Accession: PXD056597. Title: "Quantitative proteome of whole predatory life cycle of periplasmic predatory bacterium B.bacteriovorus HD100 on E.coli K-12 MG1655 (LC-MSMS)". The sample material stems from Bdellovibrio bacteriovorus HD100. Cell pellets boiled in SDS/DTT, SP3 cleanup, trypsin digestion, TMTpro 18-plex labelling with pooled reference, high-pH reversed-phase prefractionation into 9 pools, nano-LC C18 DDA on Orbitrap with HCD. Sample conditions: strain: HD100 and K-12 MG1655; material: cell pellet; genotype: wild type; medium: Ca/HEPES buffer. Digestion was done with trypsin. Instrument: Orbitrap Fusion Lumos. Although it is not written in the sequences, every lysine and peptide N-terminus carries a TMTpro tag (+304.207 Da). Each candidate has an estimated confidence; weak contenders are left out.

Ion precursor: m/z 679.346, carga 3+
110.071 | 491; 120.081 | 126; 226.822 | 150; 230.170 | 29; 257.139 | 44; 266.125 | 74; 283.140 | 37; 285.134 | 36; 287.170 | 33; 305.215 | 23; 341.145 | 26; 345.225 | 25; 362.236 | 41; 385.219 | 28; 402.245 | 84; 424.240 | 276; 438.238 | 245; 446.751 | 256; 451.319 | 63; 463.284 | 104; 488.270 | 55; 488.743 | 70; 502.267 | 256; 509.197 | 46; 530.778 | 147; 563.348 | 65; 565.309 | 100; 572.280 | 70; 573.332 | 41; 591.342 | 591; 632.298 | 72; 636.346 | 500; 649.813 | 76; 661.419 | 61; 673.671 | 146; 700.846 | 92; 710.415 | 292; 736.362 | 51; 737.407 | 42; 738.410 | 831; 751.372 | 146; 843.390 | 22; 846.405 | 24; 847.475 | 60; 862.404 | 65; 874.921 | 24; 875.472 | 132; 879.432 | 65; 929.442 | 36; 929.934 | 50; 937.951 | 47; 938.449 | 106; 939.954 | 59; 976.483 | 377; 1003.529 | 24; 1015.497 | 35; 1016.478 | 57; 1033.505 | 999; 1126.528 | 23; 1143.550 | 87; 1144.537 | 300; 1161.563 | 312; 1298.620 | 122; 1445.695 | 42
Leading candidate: GTQFHQGPQDAYGGIR
Reliability: 99%
Mods: only the fixed ones | Elemental formula: C83[13C]7H135N25[15N]2O27 | Calculated monoisotopic mass: 2035.0196 Da | Cleavages seen: 14 of 15 | Order not shown by the fragments: I15-R16
Peak annotations: 110.071 = immonium H; 120.081 = immonium F; 257.139 = internal FH-CO; 266.125 = internal HQ; 283.140 = internal QGP; 285.134 = internal FH; 305.215 = intact tag; 341.145 = internal PQD; 345.225 = y3; 362.236 = b1; 385.219 = y4-NH3; 402.245 = y4; 438.238 = b5²⁺; 463.284 = b2; 488.743 = y9²⁺; 502.267 = b6²⁺; 530.778 = b7²⁺; 563.348 = a3; 565.309 = y5; 572.280 = y11-H2O²⁺; 573.332 = b3-H2O; 591.342 = b3; 636.346 = y6; 649.813 = y12²⁺; 673.671 = precursor-NH3³⁺; 700.846 = b10²⁺; 710.415 = a4; 736.362 = b11²⁺; 738.410 = b4; 751.372 = y7; 846.405 = b13²⁺; 847.475 = a5; 862.404 = y8-NH3; 874.921 = b14²⁺; 875.472 = b5; 879.432 = y8; 976.483 = y9; 1003.529 = b6; 1015.497 = y10-H2O; 1016.478 = y10-NH3; 1033.505 = y10; 1143.550 = y11-H2O; 1144.537 = y11-NH3; 1161.563 = y11; 1298.620 = y12; 1445.695 = y13